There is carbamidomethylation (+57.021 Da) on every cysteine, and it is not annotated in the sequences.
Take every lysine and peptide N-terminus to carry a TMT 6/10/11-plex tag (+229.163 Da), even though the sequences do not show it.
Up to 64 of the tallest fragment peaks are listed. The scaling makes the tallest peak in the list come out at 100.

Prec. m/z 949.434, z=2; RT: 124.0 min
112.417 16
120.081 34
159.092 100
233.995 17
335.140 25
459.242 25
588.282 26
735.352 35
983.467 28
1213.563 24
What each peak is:
- 120.081: immonium F
- 159.092: immonium W
- 459.242: b2+
- 588.282: b3+
- 735.352: b4+
- 983.467: b6+
- 1213.563: b8-H2O+
Interpretation: DNEFFTFTMPSWF - 0.85
Calculated monoisotopic mass: 1896.8596 Da; Matched intensity: 82%; Bond coverage: 4 of 12; Protein's organism: Danio rerio; Measured neutral mass: 1896.853 Da

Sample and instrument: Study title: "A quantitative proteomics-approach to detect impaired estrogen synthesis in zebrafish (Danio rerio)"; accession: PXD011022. Organism of origin: Danio rerio. Sample conditions: material: testis; time: 21 days exposure. Protein cleavage by trypsin. Measured on Q Exactive.